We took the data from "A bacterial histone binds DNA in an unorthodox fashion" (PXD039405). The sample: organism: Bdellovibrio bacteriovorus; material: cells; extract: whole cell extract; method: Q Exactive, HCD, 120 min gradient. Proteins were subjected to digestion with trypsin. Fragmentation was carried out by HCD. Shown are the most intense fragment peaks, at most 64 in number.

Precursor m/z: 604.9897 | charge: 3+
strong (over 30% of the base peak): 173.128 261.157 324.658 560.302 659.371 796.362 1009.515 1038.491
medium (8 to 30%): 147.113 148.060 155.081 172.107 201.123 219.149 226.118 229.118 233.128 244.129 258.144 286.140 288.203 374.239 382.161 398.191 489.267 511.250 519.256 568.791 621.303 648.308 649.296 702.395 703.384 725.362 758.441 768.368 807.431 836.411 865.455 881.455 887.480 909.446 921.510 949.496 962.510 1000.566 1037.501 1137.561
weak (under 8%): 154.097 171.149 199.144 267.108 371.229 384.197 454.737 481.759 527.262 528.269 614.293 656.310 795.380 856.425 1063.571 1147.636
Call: QASLEHFLEVVADINK, probability 99%
Mods: none
Theoretical neutral mass: 1811.9418 Da
Precursor mass error: +3.0 ppm
Intensity explained: 66%
Backbone bonds with an ion: 11 of 15
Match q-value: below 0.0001
Residues the ladder does not order: Q1-A2, S3-H6
Fragment ions: 147.113 = y1, 261.157 = y2, 374.239 = y3, 489.267 = y4, 560.302 = y5, 659.371 = y6, 758.441 = y7, 887.480 = y8, 1000.566 = y9, 1147.636 = y10, 807.431 = y14(2+), 244.129 = y2-NH3, 511.250 = b5-H2O, 648.308 = b6-H2O, 649.296 = b6-NH3, 324.658 = b6-H2O(2+), 795.380 = b7-H2O, 796.362 = b7-NH3, 398.191 = b7-H2O(2+), 909.446 = b8-NH3, 454.737 = b8-H2O(2+), 1037.501 = b9-H2O, 1038.491 = b9-NH3, 519.256 = b9-H2O(2+), 1137.561 = b10-NH3, 568.791 = b10-H2O(2+), 172.107 = a2, 171.149 = internal VV-CO, 173.128 = internal SL-CO, 199.144 = internal VV, 201.123 = internal SL, 229.118 = internal EV, 267.108 = internal EH, 286.140 = internal VAD, 527.262 = internal LEHF